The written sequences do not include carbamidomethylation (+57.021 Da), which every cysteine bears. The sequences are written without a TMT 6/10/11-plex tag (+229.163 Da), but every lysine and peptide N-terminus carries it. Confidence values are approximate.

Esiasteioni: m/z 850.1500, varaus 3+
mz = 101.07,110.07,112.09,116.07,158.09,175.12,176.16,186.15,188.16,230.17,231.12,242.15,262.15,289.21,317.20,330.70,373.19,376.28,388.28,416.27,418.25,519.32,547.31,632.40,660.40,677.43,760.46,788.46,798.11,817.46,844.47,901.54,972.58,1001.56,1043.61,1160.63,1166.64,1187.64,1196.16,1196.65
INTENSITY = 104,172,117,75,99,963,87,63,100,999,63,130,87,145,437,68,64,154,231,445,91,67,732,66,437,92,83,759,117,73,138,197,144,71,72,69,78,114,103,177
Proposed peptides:
* SVMLQIAATELEKEESRR (very strong, 99%)
Mods: only the fixed ones | Calculated monoisotopic mass: 2547.4096 Da | Share of listed intensity explained: 80% | Bonds covered: 11 of 17 | Protein match: Troponin I, fast skeletal muscle (Tnni2, P13412) | Residues: 20-37 | Organism: Mus musculus | Residues the ladder does not order: T9-E14, S16-R17
Peak assignments: {"imm(Q)": 101.07, "imm(R-NH3)": 112.09, "y(1)-NH3+": 158.09, "y(1)+": 175.12, "cleaved tag": 230.17, "int. VM": 231.12, "int. LQ": 242.15, "a(1)+": 289.21, "b(1)+": 317.20, "int. MLQ": 373.19, "a(2)+": 388.28, "b(2)+": 416.27, "y(3)+": 418.25, "a(3)+": 519.32, "b(3)+": 547.31, "a(4)+": 632.40, "b(4)+": 660.40, "a(5)+": 760.46, "b(5)+": 788.46, "precursor-NH3+++": 844.47, "b(6)+": 901.54, "b(7)+": 972.58, "b(14)++": 1001.56, "b(8)+": 1043.61}

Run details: Organism of origin: Mus musculus. Sample details: material: skeletal muscle. The peptides result from digestion with trypsin. Acquisition instrument: Q Exactive HF.